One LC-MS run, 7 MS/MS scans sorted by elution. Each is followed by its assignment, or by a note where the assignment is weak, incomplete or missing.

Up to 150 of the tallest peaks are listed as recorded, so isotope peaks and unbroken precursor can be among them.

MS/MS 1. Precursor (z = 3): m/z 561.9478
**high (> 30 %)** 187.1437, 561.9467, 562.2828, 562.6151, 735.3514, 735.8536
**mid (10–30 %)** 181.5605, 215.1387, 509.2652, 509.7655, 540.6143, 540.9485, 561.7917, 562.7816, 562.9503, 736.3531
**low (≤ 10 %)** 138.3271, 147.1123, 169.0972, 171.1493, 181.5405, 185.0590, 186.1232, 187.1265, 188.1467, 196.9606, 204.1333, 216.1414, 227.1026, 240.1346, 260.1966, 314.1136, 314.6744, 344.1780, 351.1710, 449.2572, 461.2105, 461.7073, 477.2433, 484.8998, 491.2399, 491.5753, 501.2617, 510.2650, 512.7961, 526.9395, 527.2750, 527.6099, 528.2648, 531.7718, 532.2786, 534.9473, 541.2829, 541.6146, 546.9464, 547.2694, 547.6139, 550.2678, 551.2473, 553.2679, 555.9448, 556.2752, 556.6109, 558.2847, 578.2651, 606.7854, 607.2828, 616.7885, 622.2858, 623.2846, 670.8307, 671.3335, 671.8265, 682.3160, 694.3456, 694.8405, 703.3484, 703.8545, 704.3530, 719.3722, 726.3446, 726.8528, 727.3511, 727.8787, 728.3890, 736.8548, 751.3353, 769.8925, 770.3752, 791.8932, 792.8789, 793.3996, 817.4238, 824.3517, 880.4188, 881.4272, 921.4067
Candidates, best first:
* TIEKFEK(cam)EAAEM(ox)GK - 0.35
* TIEK(cam)FEKEAAEM(ox)GK - 0.20
* TIEKFE(cam)KEAAEM(ox)GK - 0.15
* anything else - 0.30
The doubt is over which residue is modified.
Measured neutral mass: 1682.822 Da
Peak labels (best match): y(1) at 147.1123; y(2)-H2O at 186.1232; a(2) at 187.1437; a(2) iso1 at 188.1467; y(2) at 204.1333; b(2) at 215.1387; b(2) iso1 at 216.1414; b(3) at 344.1780; y(3) at 351.1710; y(13)^3 at 528.2648; b(8)^2 at 531.7718; b(8)^2 iso1 at 532.2786; p-CH4SO^3 at 540.6143; p-CH4SO^3 iso1 at 540.9485; p-CH4SO^3 iso2 at 541.2829; p-CH4SO^3 iso3 at 541.6146; y(5) at 551.2473; p-H2O^3 at 555.9448; p-NH3^3 at 556.2752; p-NH3^3 iso1 at 556.6109; b(9)-H2O^2 at 558.2847; p^3 at 561.9467; p^3 iso1 at 562.2828; p^3 iso2 at 562.6151; p^3 iso3 at 562.9503; y(10)^2 at 606.7854; y(10)^2 iso1 at 607.2828; y(6) at 622.2858; y(6) iso1 at 623.2846; y(11)^2 at 670.8307; y(11)^2 iso1 at 671.3335; y(12)-CH4SO^2 at 703.3484; y(12)-CH4SO^2 iso1 at 703.8545; y(12)-CH4SO^2 iso2 at 704.3530; y(12)-H2O^2 at 726.3446; y(12)-H2O^2 iso1 at 726.8528; y(12)-H2O^2 iso2 at 727.3511; y(12)^2 at 735.3514; y(12)^2 iso1 at 735.8536; y(12)^2 iso2 at 736.3531; y(12)^2 iso3 at 736.8548; y(7) at 751.3353; y(13)^2 at 791.8932

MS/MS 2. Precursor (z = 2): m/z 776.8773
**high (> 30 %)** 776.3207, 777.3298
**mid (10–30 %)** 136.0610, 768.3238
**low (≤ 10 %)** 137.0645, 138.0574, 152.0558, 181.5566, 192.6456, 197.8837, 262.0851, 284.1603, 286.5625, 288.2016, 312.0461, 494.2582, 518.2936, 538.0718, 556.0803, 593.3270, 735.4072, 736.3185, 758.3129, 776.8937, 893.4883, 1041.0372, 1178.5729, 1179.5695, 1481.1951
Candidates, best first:
* TC(cam)IGNNSAAAVSM(ox)LK - 0.90
PTMs: carbamidomethylation on C2 and oxidation on M13 | Calculated monoisotopic mass: 1551.7385 Da | Explained intensity: 6% | Bond coverage: 6 of 14 | Measured neutral mass: 1551.740 Da
Peak labels: b(2) at 262.0851; y(4) at 494.2582; y(5) at 593.3270; y(7) at 735.4072; y(9) at 893.4883; y(12) at 1178.5729; y(12) iso1 at 1179.5695

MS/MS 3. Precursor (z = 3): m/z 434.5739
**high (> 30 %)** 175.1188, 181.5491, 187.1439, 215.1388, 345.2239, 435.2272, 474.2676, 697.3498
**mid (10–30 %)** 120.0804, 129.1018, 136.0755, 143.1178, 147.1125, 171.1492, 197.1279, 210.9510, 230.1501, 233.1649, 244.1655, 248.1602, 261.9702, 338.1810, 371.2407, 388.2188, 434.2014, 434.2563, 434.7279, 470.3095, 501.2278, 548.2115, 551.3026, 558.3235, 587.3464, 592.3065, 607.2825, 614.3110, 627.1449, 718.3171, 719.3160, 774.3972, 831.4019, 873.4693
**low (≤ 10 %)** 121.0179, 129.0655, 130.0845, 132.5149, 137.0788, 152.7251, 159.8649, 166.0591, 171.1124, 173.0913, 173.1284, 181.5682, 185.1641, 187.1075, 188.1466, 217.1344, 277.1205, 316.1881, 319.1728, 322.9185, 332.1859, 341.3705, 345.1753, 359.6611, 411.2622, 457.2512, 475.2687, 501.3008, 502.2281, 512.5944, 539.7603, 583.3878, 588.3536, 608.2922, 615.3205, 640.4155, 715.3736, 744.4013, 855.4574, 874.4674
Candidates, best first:
* RDEM(ox)LGLVPVR picked at isotope +1 - 0.80
* anything else - 0.20
Measured neutral mass: 1300.700 Da (M+1 peak)
Peak labels: y(1) at 175.1188; b(6)^2 at 359.6611; y(3) at 371.2407; y(4) at 470.3095; b(4) at 548.2115; y(5) at 583.3878; y(6) at 640.4155; b(6) at 718.3171; b(6) iso1 at 719.3160; b(7) at 831.4019

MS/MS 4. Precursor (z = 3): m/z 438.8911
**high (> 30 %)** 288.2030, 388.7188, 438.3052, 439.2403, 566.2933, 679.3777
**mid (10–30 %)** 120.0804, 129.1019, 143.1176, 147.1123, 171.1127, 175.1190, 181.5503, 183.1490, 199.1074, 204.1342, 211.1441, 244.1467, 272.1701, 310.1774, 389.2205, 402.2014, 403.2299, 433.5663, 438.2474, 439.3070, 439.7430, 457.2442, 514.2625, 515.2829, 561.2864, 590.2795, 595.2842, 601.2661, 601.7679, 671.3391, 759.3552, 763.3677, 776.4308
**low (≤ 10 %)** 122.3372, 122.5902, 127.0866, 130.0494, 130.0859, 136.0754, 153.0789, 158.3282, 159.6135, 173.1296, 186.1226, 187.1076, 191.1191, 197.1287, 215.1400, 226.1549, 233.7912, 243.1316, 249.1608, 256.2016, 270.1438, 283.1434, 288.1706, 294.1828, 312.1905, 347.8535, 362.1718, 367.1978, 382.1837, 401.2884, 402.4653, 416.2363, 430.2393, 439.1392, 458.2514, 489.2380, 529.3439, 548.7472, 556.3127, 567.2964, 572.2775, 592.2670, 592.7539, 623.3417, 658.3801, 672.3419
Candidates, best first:
* (cam)-TKDIEDVFYK - 0.50
* TK(cam)DIEDVFYK - 0.20
* anything else - 0.30
The doubt is over which residue is modified.
Measured neutral mass: 1313.651 Da
Peak labels (best match): immonium F at 120.0804; y(1)-H2O at 129.1019; y(1)-NH3 at 130.0859; immonium Y at 136.0754; y(1) at 147.1123; b(2)-NH3 at 270.1438; y(2) at 310.1774; b(3) at 402.2014; y(3) at 457.2442; y(3) iso1 at 458.2514; b(4) at 515.2829; y(4) at 556.3127; y(5) at 671.3391; y(5) iso1 at 672.3419; b(6) at 759.3552

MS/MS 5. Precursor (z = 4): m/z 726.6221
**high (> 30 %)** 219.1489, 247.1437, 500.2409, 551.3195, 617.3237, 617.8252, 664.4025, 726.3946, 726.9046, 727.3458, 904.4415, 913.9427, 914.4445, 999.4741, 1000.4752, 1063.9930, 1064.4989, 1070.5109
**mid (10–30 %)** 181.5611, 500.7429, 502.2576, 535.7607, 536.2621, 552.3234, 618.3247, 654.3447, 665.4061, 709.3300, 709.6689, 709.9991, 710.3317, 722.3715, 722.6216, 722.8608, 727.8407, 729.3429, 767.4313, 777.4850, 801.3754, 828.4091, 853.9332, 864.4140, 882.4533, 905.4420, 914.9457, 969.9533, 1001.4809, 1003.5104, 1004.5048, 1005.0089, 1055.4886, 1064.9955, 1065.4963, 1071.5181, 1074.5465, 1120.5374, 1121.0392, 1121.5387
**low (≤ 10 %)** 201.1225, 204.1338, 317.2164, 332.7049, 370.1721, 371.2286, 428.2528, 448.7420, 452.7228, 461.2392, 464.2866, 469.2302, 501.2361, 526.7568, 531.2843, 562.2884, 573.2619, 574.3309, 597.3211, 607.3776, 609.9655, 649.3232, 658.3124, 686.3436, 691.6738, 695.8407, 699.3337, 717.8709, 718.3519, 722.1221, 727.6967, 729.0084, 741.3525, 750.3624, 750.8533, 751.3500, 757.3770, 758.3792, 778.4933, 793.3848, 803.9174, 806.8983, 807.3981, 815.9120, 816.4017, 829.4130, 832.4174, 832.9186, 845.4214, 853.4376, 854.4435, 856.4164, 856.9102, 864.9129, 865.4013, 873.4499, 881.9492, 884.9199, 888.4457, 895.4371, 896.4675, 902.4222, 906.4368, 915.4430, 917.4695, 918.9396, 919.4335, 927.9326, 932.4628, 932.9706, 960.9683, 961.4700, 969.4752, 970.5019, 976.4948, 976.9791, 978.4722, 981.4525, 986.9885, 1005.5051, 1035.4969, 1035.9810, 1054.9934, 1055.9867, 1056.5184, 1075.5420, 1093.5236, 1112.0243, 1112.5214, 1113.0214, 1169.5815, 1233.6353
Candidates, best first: none found
Measured neutral mass: 2902.459 Da

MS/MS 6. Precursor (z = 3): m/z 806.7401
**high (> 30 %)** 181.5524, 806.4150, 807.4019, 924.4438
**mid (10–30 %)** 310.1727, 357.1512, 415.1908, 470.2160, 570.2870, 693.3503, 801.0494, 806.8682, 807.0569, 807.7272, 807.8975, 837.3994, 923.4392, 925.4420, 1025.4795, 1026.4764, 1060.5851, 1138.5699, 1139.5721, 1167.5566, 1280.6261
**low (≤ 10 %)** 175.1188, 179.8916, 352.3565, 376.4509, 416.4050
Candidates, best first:
* C(cam)IAVHP(ox)TQPFILTSSDDM(ox)LIK - 0.20
* C(cam)IAVH(ox)PTQPFILTSSDDM(ox)LIK - 0.15
* anything else - 0.65
The doubt is over which residue is modified.
Measured neutral mass: 2417.198 Da
Peak labels (best match): y(7) at 837.3994; b(8) at 923.4392; y(9) at 1025.4795; y(9) iso1 at 1026.4764; y(10) at 1138.5699; y(10) iso1 at 1139.5721; b(10) at 1167.5566

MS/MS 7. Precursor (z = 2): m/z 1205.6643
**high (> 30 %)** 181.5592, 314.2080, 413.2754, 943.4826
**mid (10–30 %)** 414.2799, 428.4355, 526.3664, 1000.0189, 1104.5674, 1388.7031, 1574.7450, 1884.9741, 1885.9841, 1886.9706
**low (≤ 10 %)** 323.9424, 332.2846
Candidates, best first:
* SLLVIPNTLAVNAAQDSTD(cam)LVAK - 0.15
* SLLVIPNTLAVNAAQD(cam)STDLVAK - 0.15
* anything else - 0.70
The doubt is over which residue is modified.
Measured neutral mass: 2409.314 Da
Peak labels (best match): b(3) at 314.2080; b(4) at 413.2754; b(4) iso1 at 414.2799; b(5) at 526.3664; y(10) at 1104.5674; y(13) at 1388.7031; y(18) at 1884.9741; y(18) iso1 at 1885.9841

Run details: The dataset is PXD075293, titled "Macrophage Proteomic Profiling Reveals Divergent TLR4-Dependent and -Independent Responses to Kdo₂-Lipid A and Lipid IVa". Derived from Mus musculus. Immortalized mouse bone-marrow-derived macrophages were stimulated with hexa-acylated Kdo2-lipid A or tetra-acylated lipid IVa extracellularly, by transfection, or by Pam3CSK4 priming followed by transfection (non-canonical inflammasome stimulation), and profiled by label-free proteomics. These runs are a pilot comparing acyloxyacyl hydrolase (AOAH) knockout and wild-type macrophages under double stimulation with Kdo2-lipid A. Experimental condition: strain: immortalized bone-marrow-derived macrophages (iBMDM); material: cells; genotype: wild type; treatment: Pam3CSK4 priming then transfected Kdo2-lipid A (double stimulation); time: 6 h priming then 24 h transfection. Cleaved with trypsin. Setup: LTQ Orbitrap Elite, HCD.